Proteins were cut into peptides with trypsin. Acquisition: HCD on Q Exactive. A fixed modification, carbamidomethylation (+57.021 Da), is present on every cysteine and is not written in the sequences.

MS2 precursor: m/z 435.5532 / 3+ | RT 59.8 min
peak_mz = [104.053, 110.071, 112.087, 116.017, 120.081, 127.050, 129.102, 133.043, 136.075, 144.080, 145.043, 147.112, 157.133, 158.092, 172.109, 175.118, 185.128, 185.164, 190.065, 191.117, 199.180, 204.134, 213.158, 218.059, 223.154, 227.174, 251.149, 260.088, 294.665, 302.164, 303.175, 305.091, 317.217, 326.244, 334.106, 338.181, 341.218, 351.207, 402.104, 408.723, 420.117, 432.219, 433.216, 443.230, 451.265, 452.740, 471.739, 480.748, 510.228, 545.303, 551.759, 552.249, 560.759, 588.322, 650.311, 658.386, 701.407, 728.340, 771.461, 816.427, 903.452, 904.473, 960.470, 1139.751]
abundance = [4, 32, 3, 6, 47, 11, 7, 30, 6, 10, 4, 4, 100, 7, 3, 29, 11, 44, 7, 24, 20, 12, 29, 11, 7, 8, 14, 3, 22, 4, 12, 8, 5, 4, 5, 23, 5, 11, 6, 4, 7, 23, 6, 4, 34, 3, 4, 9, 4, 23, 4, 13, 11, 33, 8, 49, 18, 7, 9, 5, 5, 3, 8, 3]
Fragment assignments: 175.118: y1 +R; 338.181: y2 +Y; 451.265: y3 +L; 588.322: y4 +H; 294.665: y4²⁺; 701.407: y5 +L; 351.207: y5²⁺; 816.427: y6 +D; 408.723: y6²⁺; 480.748: y8²⁺ +GS; 560.759: y9²⁺ +C; 185.128: b2 +AI; 158.092: y1-NH3; 443.230: y7-H2O²⁺; 471.739: y8-H2O²⁺; 551.759: y9-H2O²⁺; 552.249: y9-NH3²⁺; 157.133: a2; 190.065: CG-CO internal; 218.059: CG internal; 223.154: LH-CO internal; 251.149: LH internal; 260.088: GSD internal; 305.091: CGS internal; 420.117: CGSD internal; 110.071: Imm-H; 112.087: Imm-R-NH3; 133.043: Imm-C(cam); 136.075: Imm-Y
Ranked matches:
1) AICGSDLHLYR: 0.99
PTMs: only the fixed ones
Calculated monoisotopic mass: 1303.6343 Da
Matched intensity: 52%
Bonds covered: 8 of 10
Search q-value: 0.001